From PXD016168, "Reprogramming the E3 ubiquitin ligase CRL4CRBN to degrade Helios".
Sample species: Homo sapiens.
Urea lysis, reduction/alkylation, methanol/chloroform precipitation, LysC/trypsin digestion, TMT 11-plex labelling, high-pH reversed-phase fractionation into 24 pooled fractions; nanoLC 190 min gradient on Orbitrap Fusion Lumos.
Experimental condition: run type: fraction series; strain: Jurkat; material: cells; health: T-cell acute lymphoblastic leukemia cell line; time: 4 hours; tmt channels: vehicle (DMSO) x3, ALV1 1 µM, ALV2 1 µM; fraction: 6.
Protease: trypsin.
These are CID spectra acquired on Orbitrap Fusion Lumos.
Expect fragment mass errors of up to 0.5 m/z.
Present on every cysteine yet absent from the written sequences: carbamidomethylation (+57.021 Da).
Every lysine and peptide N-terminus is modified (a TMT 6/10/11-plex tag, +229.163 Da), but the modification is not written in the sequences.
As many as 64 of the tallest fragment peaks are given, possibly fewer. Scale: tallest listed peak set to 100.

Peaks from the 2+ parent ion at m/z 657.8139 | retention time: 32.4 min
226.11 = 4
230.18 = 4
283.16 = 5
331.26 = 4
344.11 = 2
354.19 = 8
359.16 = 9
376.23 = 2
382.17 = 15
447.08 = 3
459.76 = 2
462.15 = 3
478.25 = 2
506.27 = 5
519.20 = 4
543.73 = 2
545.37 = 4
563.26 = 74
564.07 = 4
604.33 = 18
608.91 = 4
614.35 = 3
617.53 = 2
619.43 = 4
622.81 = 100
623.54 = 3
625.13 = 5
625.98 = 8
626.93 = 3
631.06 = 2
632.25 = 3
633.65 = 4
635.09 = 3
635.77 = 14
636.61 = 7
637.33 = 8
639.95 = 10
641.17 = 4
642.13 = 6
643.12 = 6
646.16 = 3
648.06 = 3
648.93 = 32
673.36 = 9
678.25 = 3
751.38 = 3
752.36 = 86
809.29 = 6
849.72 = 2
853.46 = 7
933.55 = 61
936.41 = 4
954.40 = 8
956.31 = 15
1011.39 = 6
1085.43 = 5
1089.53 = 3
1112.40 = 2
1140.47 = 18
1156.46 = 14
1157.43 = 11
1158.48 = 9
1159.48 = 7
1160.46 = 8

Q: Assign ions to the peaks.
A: y4 = 462.15, y5 = 563.26, y6 = 678.25, y7 = 809.29, y8 = 956.31, b1 = 359.16, b2 = 506.27, b3 = 637.33, b4 = 752.36, b5 = 853.46, b6 = 954.40, b7 = 1011.39, b8 = 1140.47, y3-NH3 = 344.11, b6-H2O = 936.41, a1 = 331.26, a2 = 478.25, prec-H2O 2+ = 648.93, y5 isotope = 564.07

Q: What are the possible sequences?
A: EFMDTTGER - 0.99

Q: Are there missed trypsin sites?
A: Missed cleavages: none.